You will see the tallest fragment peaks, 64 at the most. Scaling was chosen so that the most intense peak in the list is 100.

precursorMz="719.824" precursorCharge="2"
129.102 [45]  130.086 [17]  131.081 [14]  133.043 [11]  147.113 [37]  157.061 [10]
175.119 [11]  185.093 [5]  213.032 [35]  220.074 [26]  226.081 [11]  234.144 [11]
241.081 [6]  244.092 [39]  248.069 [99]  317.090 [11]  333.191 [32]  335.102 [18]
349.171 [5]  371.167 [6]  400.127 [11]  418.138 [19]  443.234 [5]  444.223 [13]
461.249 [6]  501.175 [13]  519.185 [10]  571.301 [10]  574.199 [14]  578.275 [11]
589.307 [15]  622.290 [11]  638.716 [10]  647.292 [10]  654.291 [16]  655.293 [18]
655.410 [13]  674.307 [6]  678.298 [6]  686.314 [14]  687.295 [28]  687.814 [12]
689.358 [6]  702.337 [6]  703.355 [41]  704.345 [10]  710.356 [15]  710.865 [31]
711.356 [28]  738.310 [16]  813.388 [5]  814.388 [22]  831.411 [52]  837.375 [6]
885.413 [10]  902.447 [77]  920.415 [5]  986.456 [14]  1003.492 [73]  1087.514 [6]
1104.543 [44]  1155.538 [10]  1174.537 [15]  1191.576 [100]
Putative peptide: SC(cam)STTAQNQQWK
Estimated probability: 99%
PTMs: carbamidomethylation on C2; Share of listed intensity explained: 62%; Bonds covered: 10 of 11; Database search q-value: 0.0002; Observed mass: 1437.633 Da; Order not shown by the fragments: S1-C2
Annotation: 129.102 y1-H2O, 130.086 y1-NH3, 133.043 Imm-C(cam), 147.113 y1, 220.074 a2, 248.069 b2, 317.090 b3-H2O, 333.191 y2, 335.102 b3, 371.167 int. QNQ, 418.138 b4-H2O, 444.223 y3-NH3, 461.249 y3, 519.185 b5-H2O, 571.301 y4-H2O, 589.307 y4, 703.355 y5, 814.388 y6-NH3, 831.411 y6, 885.413 y7-NH3, 902.447 y7, 1003.492 y8, 1087.514 y9-NH3, 1104.543 y9, 1174.537 y10-NH3, 1191.576 y10

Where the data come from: The proteins had been digested by trypsin. Method used for fragmentation: HCD.